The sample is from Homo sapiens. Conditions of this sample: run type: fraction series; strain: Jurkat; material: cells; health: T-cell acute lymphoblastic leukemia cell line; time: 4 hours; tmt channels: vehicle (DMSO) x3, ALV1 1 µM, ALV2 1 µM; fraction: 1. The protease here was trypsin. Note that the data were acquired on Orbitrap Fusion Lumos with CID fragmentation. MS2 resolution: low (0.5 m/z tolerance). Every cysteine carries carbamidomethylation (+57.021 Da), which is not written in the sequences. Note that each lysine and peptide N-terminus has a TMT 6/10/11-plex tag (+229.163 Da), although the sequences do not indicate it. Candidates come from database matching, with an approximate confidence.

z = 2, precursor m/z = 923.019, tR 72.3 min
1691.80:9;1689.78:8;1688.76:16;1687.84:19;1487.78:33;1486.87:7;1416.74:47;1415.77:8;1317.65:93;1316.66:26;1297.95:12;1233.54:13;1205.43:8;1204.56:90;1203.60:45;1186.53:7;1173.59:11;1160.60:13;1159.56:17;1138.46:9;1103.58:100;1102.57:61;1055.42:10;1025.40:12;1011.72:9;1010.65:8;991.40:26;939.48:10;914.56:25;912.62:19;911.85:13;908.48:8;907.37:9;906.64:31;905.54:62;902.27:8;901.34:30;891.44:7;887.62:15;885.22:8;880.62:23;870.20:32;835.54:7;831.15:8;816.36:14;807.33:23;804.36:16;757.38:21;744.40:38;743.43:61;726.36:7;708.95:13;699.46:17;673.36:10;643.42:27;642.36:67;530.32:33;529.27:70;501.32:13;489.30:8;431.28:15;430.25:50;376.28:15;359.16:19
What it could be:
#1 EAVITPVASATQSVSR - 90%
PTMs: only the fixed ones; Molecular formula: C76[13C]4H138N21[15N]O27; Matched intensity: 37%; Bond coverage: 7 of 15; Protein's organism: Homo sapiens; Neutral mass: 1844.023 Da; Order not shown by the fragments: P6-V7, S9-R16
Ions assigned:
1691.80:9 (?);1689.78:8 (?);1688.76:16 (?);1687.84:19 (?);1487.78:33 (?);1486.87:7 (y15);1416.74:47 (?);1415.77:8 (y14);1317.65:93 (?);1316.66:26 (y13);1297.95:12 (?);1233.54:13 (?);1205.43:8 (?);1204.56:90 (?);1203.60:45 (y12);1186.53:7 (y12-NH3);1173.59:11 (?);1160.60:13 (?);1159.56:17 (?);1138.46:9 (?);1103.58:100 (?);1102.57:61 (y11);1055.42:10 (?);1025.40:12 (?);1011.72:9 (?);1010.65:8 (b8);991.40:26 (?);939.48:10 (b7);914.56:25 (?);912.62:19 (?);911.85:13 (?);908.48:8 (?);907.37:9 (?);906.64:31 (?);905.54:62 (?);902.27:8 (?);901.34:30 (?);891.44:7 (?);887.62:15 (?);885.22:8 (?);880.62:23 (?);870.20:32 (?);835.54:7 (y8);831.15:8 (?);816.36:14 (?);807.33:23 (?);804.36:16 (?);757.38:21 (?);744.40:38 (b5 13C);743.43:61 (b5);726.36:7 (b5-NH3);708.95:13 (?);699.46:17 (?);673.36:10 (?);643.42:27 (b4 13C);642.36:67 (b4);530.32:33 (b3 13C);529.27:70 (b3);501.32:13 (a3);489.30:8 (?);431.28:15 (b2 13C);430.25:50 (b2);376.28:15 (?);359.16:19 (b1)